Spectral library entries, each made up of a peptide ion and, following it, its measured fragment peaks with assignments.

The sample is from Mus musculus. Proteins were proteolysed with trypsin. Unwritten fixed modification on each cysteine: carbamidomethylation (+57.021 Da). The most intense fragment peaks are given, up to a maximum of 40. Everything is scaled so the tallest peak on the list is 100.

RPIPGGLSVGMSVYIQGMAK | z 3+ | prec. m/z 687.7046
104.053(34) "immonium M"
110.072(13)
120.081(25)
129.102(30) "y1-H2O"
130.087(11) "y1-NH3"
136.076(69) "immonium Y"
147.113(20) "y1"
159.113(21) "internal-SV-CO"
175.119(18) "b3-H2O++"
187.108(14) "internal-SV"
218.150(19) "y2"
249.159(11)
258.090(14)
349.191(10) "y3"
367.246(30) "b3"
380.727(24) "b8-H2O++"
389.732(16) "b8++"
406.212(44) "y4"
430.263(14) "b9-H2O++"
467.777(22) "b10++"
517.242(19) "y5-NH3"
534.270(38) "y5"
567.808(16) "b12-H2O++"
578.343(25) "b6"
647.357(42) "y6"
663.431(12) "a7"
691.426(29) "b7"
760.446(57) "b8-H2O"
778.457(62) "b8"
810.417(100) "y7"
849.531(21) "a9"
877.526(27) "b9"
909.486(24) "y8"
934.546(69) "b10"
996.516(43) "y9"
1065.592(10) "b11"
1127.552(10) "y10"
1134.611(24) "b12-H2O"
1184.582(29) "y11"
1251.697(10) "b13"
P(correct): 99%